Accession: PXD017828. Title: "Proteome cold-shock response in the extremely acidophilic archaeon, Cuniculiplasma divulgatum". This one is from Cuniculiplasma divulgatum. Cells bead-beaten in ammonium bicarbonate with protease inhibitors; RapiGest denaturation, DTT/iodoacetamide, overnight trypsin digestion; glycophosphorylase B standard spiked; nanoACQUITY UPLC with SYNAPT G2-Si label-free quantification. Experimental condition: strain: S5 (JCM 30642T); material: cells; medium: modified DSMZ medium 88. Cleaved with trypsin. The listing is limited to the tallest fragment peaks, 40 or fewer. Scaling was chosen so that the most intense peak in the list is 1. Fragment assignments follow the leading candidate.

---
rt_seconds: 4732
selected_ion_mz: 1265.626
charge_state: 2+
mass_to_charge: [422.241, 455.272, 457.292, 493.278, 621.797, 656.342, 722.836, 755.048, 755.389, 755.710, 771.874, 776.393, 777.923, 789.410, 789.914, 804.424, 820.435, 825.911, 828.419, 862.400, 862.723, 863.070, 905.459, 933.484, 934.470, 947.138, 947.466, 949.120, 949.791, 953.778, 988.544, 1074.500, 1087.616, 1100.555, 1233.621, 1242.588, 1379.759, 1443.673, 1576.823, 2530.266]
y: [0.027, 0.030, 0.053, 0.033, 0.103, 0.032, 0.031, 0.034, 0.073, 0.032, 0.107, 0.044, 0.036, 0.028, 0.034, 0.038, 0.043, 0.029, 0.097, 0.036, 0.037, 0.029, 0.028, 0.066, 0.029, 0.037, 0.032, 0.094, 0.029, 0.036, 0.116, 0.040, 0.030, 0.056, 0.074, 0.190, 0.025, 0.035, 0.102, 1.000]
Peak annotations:
422.24: y3
493.28: y4
656.34: y5
1074.50: y9
1242.59: y11
621.80: y11++
1443.67: y13
771.87: y14++
828.42: y15++
934.47: y17++
776.39: b7
988.54: b9
1087.62: b10
2530.27: parent
Best candidate: YSPESVIVIVSNPADTMAYAFQK
P(correct): 0.90
PTMs: none
Formula: C115H176N26O36S
Theoretical neutral mass: 2529.2461 Da
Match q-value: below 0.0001
Protein match: Malate dehydrogenase (CPM_0403, A0A1N5T270)
Location: 114-136
Taxon: Cuniculiplasma divulgatum